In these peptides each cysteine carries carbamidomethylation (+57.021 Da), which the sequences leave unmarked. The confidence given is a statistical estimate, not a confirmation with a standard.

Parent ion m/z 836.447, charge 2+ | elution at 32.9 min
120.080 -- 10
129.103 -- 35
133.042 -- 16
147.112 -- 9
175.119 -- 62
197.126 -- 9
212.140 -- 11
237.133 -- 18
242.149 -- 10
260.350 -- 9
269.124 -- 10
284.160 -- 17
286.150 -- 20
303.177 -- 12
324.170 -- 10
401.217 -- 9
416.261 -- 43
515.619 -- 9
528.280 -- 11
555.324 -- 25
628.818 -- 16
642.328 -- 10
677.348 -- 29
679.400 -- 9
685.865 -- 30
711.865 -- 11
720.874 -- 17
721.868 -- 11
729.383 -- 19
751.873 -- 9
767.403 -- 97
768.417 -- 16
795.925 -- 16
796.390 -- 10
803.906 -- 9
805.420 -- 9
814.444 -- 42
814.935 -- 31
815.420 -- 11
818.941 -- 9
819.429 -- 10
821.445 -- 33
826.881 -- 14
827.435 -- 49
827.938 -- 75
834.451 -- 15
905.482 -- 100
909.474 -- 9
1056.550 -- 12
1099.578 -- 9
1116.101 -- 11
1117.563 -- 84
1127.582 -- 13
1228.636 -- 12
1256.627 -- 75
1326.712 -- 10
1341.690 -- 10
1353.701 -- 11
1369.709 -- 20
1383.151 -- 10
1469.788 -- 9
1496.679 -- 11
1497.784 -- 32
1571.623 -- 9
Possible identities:
1. LTSPRPDAAFAEIQR, 99%
Modified residues: none
Formula: C73H118N22O23
Calculated mass: 1670.8740 Da
Share of listed intensity explained: 66%
Order taken from the database: L1-T2, P4-R5, P6-D7
Annotated peaks: 120.080 is F immonium, 175.119 is y1+, 197.126 is b2-H2O+, 242.149 is int. IQ, 284.160 is b3-H2O+, 286.150 is y2-NH3+, 303.177 is y2+, 416.261 is y3+, 528.280 is y4-NH3+, 555.324 is b5+, 628.818 is b12++, 677.348 is y12-NH3++, 685.865 is y12++, 720.874 is y13-NH3++, 729.383 is y13++, 767.403 is b7+, 827.435 is p-H2O++, 827.938 is p-NH3++, 834.451 is y7+, 905.482 is y8+, 909.474 is b9+, 1056.550 is b10+, 1117.563 is y10+, 1127.582 is b11+, 1228.636 is a12+, 1256.627 is b12+, 1353.701 is y12-NH3+, 1369.709 is b13+, 1497.784 is b14+

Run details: The sample: run type: standard. Which fragmentation method? HCD. Material: synthetic peptides.